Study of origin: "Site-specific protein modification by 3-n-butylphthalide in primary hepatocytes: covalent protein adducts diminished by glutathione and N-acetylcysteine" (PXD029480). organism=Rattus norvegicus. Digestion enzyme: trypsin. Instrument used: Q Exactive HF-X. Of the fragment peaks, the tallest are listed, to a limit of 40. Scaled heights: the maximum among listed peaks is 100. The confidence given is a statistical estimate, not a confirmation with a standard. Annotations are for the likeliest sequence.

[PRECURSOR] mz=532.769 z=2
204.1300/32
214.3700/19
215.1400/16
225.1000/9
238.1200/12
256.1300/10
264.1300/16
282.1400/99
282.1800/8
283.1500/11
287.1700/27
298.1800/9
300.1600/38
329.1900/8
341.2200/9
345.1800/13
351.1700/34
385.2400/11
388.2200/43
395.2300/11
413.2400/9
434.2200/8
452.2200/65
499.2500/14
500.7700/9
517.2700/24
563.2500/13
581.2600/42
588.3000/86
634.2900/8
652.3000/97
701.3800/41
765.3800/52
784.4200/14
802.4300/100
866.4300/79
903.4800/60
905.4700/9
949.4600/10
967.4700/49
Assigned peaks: 215.1400 int. TL; 282.1400 b3-H2O; 287.1700 y3-CH4SO; 300.1600 b3; 351.1700 y3; 388.2200 y4-CH4SO; 395.2300 b4-H2O; 413.2400 b4; 452.2200 y4; 500.7700 prec-CH4SO²⁺; 563.2500 y5-H2O; 581.2600 y5; 588.3000 y6-CH4SO; 634.2900 y6-H2O; 652.3000 y6; 701.3800 y7-CH4SO; 765.3800 y7; 802.4300 y8-CH4SO; 866.4300 y8; 903.4800 y9-CH4SO; 949.4600 y9-H2O; 967.4700 y9
Suggested sequence: PTTLAETM[Oxidation]GK
Certainty: high
Close rivals: none found
Modifications: oxidation on M8; Chemical formula: C44H77N11O17S; Backbone bonds with an ion: 7 of 9; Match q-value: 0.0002; Neutral mass: 1063.523 Da